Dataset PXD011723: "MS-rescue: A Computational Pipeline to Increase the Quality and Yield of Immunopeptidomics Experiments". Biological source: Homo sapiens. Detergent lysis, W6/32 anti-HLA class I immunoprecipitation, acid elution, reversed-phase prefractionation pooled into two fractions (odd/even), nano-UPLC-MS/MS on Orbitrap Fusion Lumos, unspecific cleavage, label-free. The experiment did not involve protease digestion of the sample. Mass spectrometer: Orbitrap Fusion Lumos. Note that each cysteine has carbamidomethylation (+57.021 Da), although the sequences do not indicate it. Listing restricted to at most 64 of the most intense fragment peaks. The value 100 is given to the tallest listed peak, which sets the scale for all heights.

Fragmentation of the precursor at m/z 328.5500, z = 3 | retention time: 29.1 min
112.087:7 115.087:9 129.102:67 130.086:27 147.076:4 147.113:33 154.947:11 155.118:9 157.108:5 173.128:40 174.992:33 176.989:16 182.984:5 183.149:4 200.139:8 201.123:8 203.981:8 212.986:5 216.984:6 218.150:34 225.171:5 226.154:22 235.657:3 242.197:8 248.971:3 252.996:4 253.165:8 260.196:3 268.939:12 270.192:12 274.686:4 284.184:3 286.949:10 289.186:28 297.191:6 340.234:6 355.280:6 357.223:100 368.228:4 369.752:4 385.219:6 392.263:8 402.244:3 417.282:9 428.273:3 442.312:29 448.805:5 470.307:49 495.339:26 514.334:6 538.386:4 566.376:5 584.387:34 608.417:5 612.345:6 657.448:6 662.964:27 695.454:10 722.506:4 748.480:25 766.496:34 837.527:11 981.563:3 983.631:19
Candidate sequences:
1. SIRLPKAAK: 99%
Mods: none | Backbone bonds with an ion: 8 of 8 | From protein: Metastasis-associated protein MTA2 (MTA2, O94776) | Location: 496-504 | Taxon: Homo sapiens | Measured neutral mass: 982.628 Da | Order taken from the database: none
Fragment matches: imm. R-NH3 (112.09); y1-H2O (129.10); y1-NH3 (130.09); y1 (147.11); a2 (173.13); y2-H2O (200.14); b2 (201.12); y2 (218.15); internal PK (226.15); b4 2+ (235.66); internal IR-CO (242.20); internal IR (270.19); b5 2+ (284.18); y3 (289.19); internal PKA (297.19); b3 (357.22); internal PKAA (368.23); y7 2+ (392.26); y4 (417.28); a4 (442.31); y8 2+ (448.81); b4 (470.31); internal RLPK (495.34); y5 (514.33); b6 (695.45); b7-H2O (748.48); b7 (766.50); b8 (837.53); precursor (983.63)